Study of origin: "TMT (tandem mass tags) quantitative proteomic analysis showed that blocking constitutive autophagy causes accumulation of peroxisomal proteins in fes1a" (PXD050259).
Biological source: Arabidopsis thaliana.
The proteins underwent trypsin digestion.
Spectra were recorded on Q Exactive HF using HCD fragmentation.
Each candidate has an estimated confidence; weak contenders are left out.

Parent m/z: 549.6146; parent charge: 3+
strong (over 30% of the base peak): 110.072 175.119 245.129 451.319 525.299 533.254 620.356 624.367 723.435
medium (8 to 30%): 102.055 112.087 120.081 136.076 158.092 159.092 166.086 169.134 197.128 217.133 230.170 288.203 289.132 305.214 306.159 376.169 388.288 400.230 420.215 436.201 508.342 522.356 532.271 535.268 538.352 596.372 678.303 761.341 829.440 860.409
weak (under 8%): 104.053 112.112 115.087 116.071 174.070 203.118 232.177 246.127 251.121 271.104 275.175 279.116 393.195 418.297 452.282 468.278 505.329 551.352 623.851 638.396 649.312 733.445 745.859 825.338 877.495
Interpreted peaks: 102.055 is immonium E; 104.053 is immonium M; 112.087 is immonium R-NH3; 136.076 is immonium Y; 158.092 is y1-NH3+; 175.119 is y1+; 305.214 is cleaved tag; 420.215 is y4+; 468.278 is b1+; 525.299 is b2+; 596.372 is a3+; 624.367 is b3+; 678.303 is y6+; 723.435 is b4+; 761.341 is y7-CH4SO+; 825.338 is y7+; 860.409 is y8-CH4SO+
Rank 1: [TMTpro]-YGVVVM[Oxidation]EESTGR
Certainty: 90%
Formula: C64[13C]7H116N16[15N]2O24S | Error: -5.2 ppm